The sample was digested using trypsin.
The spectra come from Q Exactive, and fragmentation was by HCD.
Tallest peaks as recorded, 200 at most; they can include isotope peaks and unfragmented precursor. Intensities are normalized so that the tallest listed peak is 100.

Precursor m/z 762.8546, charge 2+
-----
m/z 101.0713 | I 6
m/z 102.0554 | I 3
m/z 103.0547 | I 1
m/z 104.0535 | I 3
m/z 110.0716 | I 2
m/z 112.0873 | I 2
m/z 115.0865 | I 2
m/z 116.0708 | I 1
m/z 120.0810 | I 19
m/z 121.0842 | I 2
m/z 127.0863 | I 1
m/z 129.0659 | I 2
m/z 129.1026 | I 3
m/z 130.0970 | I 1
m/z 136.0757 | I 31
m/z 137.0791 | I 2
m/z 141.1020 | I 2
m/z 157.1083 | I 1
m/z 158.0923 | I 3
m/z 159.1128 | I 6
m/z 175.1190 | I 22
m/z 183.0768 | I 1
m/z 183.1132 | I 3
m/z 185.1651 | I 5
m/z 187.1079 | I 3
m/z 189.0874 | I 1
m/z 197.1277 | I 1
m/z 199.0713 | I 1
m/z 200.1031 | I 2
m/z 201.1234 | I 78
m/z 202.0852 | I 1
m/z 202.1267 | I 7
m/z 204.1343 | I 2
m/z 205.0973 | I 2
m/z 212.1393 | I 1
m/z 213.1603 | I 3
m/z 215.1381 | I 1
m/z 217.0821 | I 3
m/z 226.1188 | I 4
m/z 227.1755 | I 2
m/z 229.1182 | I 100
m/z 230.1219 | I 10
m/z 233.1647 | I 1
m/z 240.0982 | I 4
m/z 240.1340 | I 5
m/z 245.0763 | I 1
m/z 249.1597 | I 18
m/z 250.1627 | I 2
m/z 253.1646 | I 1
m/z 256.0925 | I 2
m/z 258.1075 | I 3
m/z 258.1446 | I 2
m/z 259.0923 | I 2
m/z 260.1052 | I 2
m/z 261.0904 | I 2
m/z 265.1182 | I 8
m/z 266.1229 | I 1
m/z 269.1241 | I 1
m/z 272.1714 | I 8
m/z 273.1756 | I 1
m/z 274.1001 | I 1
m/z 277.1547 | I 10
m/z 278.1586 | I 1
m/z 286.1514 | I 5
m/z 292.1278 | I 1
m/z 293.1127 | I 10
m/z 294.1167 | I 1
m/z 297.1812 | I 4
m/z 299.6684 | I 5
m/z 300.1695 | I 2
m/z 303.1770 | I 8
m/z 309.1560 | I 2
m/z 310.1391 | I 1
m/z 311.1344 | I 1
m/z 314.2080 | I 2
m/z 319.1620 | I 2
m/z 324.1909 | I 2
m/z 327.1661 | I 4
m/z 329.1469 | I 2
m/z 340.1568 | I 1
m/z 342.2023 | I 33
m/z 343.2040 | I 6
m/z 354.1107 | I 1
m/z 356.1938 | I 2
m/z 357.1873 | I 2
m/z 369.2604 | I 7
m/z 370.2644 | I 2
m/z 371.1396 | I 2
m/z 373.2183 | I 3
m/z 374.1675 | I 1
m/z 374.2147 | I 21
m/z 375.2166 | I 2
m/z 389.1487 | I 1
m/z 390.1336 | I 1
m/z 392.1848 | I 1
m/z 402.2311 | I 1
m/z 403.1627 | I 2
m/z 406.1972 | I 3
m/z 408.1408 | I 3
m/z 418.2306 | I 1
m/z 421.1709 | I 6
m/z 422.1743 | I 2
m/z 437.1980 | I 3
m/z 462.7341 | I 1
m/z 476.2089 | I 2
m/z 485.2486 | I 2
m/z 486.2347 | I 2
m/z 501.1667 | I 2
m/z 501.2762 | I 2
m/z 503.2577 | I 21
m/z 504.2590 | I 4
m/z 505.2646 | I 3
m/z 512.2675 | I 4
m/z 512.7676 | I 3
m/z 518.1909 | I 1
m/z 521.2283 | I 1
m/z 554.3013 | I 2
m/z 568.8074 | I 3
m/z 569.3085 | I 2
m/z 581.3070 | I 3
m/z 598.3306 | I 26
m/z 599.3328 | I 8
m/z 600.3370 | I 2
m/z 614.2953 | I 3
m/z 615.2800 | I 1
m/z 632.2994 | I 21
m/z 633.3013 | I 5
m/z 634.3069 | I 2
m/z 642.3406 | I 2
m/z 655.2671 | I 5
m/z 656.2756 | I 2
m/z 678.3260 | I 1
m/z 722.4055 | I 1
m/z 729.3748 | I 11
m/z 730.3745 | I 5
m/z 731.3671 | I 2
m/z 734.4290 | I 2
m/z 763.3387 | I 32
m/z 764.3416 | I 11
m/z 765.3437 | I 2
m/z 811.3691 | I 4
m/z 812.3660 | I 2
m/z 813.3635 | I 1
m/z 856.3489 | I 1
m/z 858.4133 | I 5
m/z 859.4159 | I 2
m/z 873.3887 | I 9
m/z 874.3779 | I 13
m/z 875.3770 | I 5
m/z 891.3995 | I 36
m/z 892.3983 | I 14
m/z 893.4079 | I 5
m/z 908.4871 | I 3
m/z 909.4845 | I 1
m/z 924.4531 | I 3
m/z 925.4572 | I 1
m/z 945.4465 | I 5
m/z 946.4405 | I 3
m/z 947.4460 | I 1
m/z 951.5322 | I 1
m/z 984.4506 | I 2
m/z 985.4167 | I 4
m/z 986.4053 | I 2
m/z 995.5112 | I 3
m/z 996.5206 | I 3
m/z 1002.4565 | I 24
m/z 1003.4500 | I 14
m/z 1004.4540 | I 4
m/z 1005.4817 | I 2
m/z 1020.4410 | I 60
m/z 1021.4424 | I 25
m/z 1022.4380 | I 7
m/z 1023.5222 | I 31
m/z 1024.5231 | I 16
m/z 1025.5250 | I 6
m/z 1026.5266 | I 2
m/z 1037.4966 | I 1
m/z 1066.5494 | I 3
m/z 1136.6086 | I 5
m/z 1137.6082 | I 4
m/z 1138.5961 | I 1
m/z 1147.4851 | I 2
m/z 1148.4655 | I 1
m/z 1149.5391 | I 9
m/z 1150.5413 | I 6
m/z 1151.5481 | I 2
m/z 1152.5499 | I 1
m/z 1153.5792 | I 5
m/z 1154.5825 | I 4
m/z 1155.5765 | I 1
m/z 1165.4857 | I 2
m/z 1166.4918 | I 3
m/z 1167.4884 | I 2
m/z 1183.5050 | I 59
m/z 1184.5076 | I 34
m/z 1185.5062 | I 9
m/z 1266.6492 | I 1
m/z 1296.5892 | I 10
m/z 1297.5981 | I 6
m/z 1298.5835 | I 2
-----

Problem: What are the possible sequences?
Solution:
1. DLLYEQMEEAQR [very strong, 99%]

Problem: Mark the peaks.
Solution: 175.12 [y1]; 303.18 [y2]; 374.21 [y3]; 503.26 [y4]; 632.30 [y5]; 891.40 [y7]; 1020.44 [y8]; 1183.51 [y9]; 1296.59 [y10]; 229.12 [b2]; 342.20 [b3]; 157.11 [y1-H2O]; 158.09 [y1-NH3]; 286.15 [y2-NH3]; 357.19 [y3-NH3]; 485.25 [y4-H2O]; 486.23 [y4-NH3]; 614.30 [y5-H2O]; 873.39 [y7-H2O]; 874.38 [y7-NH3]; 437.20 [y7-H2O 2+]; 1165.49 [y9-H2O]; 324.19 [b3-H2O]; 201.12 [a2]; 314.21 [a3]; 200.10 [int(AQ)]; 227.18 [int(LL)]; 240.10 [int(EQ-H2O)]; 249.16 [int(LY-CO)]; 258.11 [int(EQ)]; 259.09 [int(EE)]; 260.11 [int(QM)]; 261.09 [int(ME)]; 265.12 [int(YE-CO)]; 277.15 [int(LY)]; 293.11 [int(YE)]; 311.13 [int(EAQ-H2O)]; 329.15 [int(EAQ)]; 371.14 [int(EQM-H2O)]; 389.15 [int(EQM)]; 390.13 [int(MEE)]; 403.16 [int(YEQ-H2O)]; 406.20 [int(LYE)]; 421.17 [int(YEQ)]; 518.19 [int(EQME)]; 101.07 [imm Q]; 102.06 [imm E]; 104.05 [imm M]; 112.09 [imm R-NH3]; 136.08 [imm Y]; 137.08 [imm Y M+1]; 202.13 [a2 M+1]; 230.12 [b2 M+1]; 250.16 [int(LY-CO) M+1]; 266.12 [int(YE-CO) M+1]; 278.16 [int(LY) M+1]; 294.12 [int(YE) M+1]; 343.20 [b3 M+1]; 375.22 [y3 M+1]; 422.17 [int(YEQ) M+1]; 504.26 [y4 M+1]; 633.30 [y5 M+1]; 634.31 [y5 M+2]; 875.38 [y7-NH3 M+1]; 892.40 [y7 M+1]; 893.41 [y7 M+2]; 1021.44 [y8 M+1]; 1022.44 [y8 M+2]; 1184.51 [y9 M+1]; 1185.51 [y9 M+2]; 1297.60 [y10 M+1]